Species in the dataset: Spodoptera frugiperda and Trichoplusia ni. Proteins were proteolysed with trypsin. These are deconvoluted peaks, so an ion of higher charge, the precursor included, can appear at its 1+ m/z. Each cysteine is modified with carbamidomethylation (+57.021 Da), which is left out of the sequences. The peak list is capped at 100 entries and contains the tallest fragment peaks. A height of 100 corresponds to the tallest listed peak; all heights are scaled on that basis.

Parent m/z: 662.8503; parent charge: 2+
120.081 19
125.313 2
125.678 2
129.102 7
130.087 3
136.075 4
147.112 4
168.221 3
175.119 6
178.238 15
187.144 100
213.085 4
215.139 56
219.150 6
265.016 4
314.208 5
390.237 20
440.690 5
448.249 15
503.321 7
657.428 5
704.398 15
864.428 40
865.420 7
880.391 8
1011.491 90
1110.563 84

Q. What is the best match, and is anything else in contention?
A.
* TIVFCNSIGSVK (99%)

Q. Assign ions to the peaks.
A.
120.08 Imm-F
129.10 y1-H2O+
130.09 y1-NH3+
147.11 y1+
187.14 a2+
215.14 b2+
314.21 b3+
390.24 y4+
503.32 y5+
704.40 y7+
864.43 y8+
1011.49 y9+
1110.56 y10+